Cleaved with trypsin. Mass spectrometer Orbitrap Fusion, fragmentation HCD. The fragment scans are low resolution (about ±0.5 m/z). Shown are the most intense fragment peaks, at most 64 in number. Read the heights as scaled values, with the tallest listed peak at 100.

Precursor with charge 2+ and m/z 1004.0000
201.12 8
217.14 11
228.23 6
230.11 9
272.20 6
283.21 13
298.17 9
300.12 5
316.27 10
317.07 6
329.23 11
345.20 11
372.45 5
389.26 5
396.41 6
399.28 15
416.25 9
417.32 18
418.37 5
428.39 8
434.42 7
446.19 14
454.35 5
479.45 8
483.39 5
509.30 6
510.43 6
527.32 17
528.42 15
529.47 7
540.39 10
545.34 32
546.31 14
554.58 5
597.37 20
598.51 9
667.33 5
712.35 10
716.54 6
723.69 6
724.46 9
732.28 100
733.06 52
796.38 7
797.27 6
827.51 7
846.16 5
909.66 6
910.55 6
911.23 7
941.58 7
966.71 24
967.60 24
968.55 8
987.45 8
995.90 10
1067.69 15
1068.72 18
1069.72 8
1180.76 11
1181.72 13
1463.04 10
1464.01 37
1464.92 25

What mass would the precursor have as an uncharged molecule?
2005.985 Da, found by subtracting 1.00728 from the m/z and multiplying the difference by 2.

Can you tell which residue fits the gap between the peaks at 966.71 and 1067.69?
A difference of 100.98 is observed; it matches threonine (T), residue mass 101.05.

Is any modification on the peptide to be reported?
The answer is no.

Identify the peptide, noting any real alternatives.
VTDTQPGQLTGPTNGPNGPR (confidence 0.99)

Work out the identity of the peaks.
201.12 -> b2 | 272.20 -> y2 | 298.17 -> b3-H2O | 316.27 -> b3 | 329.23 -> y3 | 389.26 -> a4 | 399.28 -> b4-H2O | 417.32 -> b4 | 418.37 -> b4 iso1 | 527.32 -> b5-H2O | 540.39 -> y5 | 545.34 -> b5 | 546.31 -> b5 iso1 | 597.37 -> y6 | 598.51 -> y6 iso1 | 732.28 -> y15++ | 827.51 -> b8 | 909.66 -> y9 | 966.71 -> y10 | 1067.69 -> y11 | 1180.76 -> y12 | 1463.04 -> y15

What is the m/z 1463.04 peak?
m/z 1463.04, ion y15, the last 15 residues (PGQLTGPTNGPNGPR), charge 1+.

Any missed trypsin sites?
Zero.

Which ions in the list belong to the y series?
y2, y3, y5, y6, y9, y10, y11, y12 and y15.